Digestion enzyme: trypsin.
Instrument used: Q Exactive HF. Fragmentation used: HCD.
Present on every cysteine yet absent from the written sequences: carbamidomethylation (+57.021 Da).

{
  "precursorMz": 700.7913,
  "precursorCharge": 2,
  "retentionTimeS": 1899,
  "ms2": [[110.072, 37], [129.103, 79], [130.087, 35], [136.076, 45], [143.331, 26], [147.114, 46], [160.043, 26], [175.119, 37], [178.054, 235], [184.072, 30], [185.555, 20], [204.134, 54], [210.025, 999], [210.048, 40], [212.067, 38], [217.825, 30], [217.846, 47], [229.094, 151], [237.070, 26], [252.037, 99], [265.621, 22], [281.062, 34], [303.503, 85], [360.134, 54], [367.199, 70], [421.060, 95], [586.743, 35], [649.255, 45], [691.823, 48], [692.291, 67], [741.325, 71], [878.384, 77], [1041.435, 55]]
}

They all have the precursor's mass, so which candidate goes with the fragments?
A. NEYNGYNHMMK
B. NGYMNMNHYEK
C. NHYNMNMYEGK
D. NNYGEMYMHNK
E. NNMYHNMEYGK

The answer is NNMYHNMEYGK, option E. b and y ion matches: 1 for A, 1 for B, 3 for C, 3 for D and 8 for E.

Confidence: firm, 99%
Explained peaks:
ion	m/z
immonium H	110.072
y(1)-H2O	129.103
y(1)-NH3	130.087
immonium Y	136.076
y(1)	147.114
y(2)	204.134
b(2)-NH3	212.067
b(2)	229.094
b(3)	360.134
y(3)	367.199
y(9)^2	586.743
y(6)	741.325
y(7)	878.384